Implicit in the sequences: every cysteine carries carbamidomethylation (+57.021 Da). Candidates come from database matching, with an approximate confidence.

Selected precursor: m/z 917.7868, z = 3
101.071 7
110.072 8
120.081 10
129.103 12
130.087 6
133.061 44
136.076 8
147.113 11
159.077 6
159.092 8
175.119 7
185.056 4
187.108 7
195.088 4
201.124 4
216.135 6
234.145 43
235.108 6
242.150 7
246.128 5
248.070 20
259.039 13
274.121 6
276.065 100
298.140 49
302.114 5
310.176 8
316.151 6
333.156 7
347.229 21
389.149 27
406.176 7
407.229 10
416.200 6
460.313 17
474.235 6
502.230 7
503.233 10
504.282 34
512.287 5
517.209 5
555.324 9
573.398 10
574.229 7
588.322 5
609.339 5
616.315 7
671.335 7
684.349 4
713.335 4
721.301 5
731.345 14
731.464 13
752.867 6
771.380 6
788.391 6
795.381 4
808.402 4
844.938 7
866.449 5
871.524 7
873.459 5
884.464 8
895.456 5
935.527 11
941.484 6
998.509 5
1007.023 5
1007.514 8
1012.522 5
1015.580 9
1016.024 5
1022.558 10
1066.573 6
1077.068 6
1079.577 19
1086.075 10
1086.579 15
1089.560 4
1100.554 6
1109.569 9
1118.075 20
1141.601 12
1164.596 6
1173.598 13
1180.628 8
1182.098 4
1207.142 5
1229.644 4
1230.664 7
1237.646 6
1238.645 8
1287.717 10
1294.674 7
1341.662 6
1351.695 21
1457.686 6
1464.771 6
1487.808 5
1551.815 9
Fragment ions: 147.113 y1, 234.145 y2, 347.229 y3, 460.313 y4, 573.398 y5, 731.464 y7, 935.527 y9, 1022.558 y10, 1079.577 y11, 1180.628 y12, 1237.646 y13, 1294.674 y14, 1351.695 y15, 1464.771 y16, 1551.815 y17, 844.938 y18²⁺, 895.456 y19²⁺, 1016.024 y21²⁺, 1089.560 y22²⁺, 1118.075 y23²⁺, 1182.098 y24²⁺, 1238.645 y25²⁺, 276.065 b2, 389.149 b3, 517.209 b4, 574.229 b5, 721.301 b6, 1457.686 b13, 129.103 y1-H2O, 130.087 y1-NH3, 216.135 y2-H2O, 871.524 y9-CH4SO, 1015.580 y11-CH4SO, 1230.664 y14-CH4SO, 1487.808 y17-CH4SO, 1007.023 y21-H2O²⁺, 1007.514 y21-NH3²⁺, 1086.075 y23-CH4SO²⁺, 1109.569 y23-NH3²⁺, 1173.598 y24-NH3²⁺, 1229.644 y25-H2O²⁺, 248.070 a2, 159.077 internal GT, 201.124 internal SL, 242.150 internal LQ, 246.128 internal CL-CO, 274.121 internal CL, 333.156 internal QGF, 101.071 imm(Q), 110.072 imm(H), 120.081 imm(F), 1086.579 y23-CH4SO²⁺ M+1
Sequence: DCLQGFQLTHSLGGGTGSGM[Oxidation]GTLLLSK
Probability correct: 50%
Other contenders: DCLQGFQLTHSLGGGTGSGM[Oxidation]GTLLISK (confidence 50%)
The sequence fits with Ile and with Leu.
Observed mass: 2750.339 Da

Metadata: Sample organism: Homo sapiens. Experimental condition: material: stimulated saliva; extract: LysC and trypsin digest; method: nano-LC C18 reversed phase, Q Exactive HF, top12 DDA HCD. Fragment ions were generated by HCD.